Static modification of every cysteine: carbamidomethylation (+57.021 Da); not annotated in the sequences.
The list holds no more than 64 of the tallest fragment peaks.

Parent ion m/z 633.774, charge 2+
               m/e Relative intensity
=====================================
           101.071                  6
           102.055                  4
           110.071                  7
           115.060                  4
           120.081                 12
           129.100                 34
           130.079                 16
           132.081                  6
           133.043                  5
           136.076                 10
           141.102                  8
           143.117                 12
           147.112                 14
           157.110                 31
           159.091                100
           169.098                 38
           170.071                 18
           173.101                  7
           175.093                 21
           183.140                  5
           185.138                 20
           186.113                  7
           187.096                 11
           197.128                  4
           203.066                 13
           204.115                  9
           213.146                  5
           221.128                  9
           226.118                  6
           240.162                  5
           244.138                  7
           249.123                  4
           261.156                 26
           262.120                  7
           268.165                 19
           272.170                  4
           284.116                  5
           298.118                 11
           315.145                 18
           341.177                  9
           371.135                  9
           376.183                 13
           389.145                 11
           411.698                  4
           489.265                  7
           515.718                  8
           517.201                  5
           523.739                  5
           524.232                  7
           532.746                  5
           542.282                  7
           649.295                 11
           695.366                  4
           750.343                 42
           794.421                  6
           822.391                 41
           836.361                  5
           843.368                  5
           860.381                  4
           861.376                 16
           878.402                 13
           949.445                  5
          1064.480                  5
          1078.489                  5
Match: SDWQTCLDNK (confidence 99%)
Chemical formula: C52H79N15O20S | Bonds covered: 8 of 9 | Measured neutral mass: 1265.533 Da | Order taken from the database: S1-D2
Interpreted peaks:
y1	147.112
y2	261.156
y3	376.183
y4	489.265
y5	649.295
y6	750.343
y7	878.402
y8	1064.480
y8++	532.746
b2	203.066
b3	389.145
b4	517.201
y1-H2O	129.100
y7-NH3	861.376
y8-H2O++	523.739
y8-NH3++	524.232
b3-H2O	371.135
Imm-Q	101.071
Imm-C(cam)	133.043
Imm-W	159.091

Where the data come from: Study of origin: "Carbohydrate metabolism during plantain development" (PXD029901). Species of origin: Musa AAB Group. Fruit pulp proteomes of two plantain banana cultivars were followed from bunch emergence to maturity to study starch and sugar synthesis and breakdown. Five plants per cultivar were sampled repeatedly, one fruit per plant, at successive weeks after bunch emergence (6 to 12 weeks analysed by proteomics), combined with metabolite quantification and flux modelling. Sample conditions: material: fruit pulp; extract: phenol extraction, ammonium acetate precipitation, tryptic digest. Proteins were subjected to digestion with trypsin. Spectra from Q Exactive.